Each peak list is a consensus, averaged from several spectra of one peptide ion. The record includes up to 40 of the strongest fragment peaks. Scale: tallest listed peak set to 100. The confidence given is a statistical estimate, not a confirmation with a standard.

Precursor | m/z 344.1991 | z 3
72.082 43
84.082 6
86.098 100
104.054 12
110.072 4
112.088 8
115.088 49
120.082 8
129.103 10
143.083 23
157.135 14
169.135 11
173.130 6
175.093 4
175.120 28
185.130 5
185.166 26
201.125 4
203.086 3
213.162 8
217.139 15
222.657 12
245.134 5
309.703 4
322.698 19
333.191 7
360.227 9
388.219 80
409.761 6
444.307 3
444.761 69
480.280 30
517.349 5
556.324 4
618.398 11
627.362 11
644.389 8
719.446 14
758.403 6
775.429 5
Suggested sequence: AAIMAEIRR
Probability correct: 0.99
Bond coverage: 6 of 8
Source protein: Elongation factor P--(R)-beta-lysine ligase (epmA, P0A8N7)
Taxon: Escherichia coli
Fragment ions:
y1	175.120
y3	444.307
y3^2	222.657
y5	644.389
y5^2	322.698
y6	775.429
y6^2	388.219
y7^2	444.761
y8^2	480.280
b2	143.083
y4-17	556.324
y5-17	627.362
y6-17	758.403
a2	115.088
internal-AI-28	157.135
internal-MA-28	175.093
internal-AI	185.130
internal-MA	203.086
internal-IM-28	217.139
internal-IM	245.134
imm(L/I)	86.098
imm(M)	104.054
imm(R-17)	112.088

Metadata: The sample is from Escherichia coli. Fragmentation technique: HCD.